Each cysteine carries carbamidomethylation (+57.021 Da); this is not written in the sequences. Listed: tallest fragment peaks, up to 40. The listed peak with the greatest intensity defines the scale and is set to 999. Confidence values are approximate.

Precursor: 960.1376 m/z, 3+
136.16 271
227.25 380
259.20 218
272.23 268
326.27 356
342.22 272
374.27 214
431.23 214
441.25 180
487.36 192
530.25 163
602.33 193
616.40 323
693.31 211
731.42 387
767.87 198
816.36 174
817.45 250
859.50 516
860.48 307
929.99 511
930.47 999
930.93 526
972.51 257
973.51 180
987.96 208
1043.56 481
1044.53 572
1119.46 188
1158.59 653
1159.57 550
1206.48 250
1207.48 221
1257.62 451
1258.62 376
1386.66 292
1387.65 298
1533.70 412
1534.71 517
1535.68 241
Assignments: 487.36: y5, 616.40: y6 +E, 731.42: y7 +D, 859.50: y8 +K, 972.51: y9 +I, 1043.56: y10 +A, 1158.59: y11 +D, 1257.62: y12 +V, 1386.66: y13 +E, 1533.70: y14 +F, 767.87: y14++, 930.47: y17++ +PEV, 987.96: y18++ +D, 1044.53: y19++ +L, 272.23: b3 +VGD, 530.25: b5 +EE, 693.31: b6 +Y, 136.16: Y immonium, 860.48: y8 M+1, 973.51: y9 M+1, 1159.57: y11 M+1, 1258.62: y12 M+1, 1387.65: y13 M+1
Best candidate: VGDEEYVLDPEVFEVDAIKDEAALGR (high)
Calculated monoisotopic mass: 2877.3920 Da; Mass error: -0.4 ppm; Intensity explained: 64%; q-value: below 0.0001; Observed mass: 2877.391 Da; Order not fixed by the main ion series: V1-D3, P10-V12, A22-R26

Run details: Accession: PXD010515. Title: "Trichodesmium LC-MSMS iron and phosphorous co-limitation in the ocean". The sample is from Trichodesmium erythraeum IMS101. Recorded for this sample: strain: IMS101. The digesting enzyme was trypsin. These spectra were measured on Orbitrap Fusion. Fragments were measured at unit resolution, so match them within 0.5 m/z.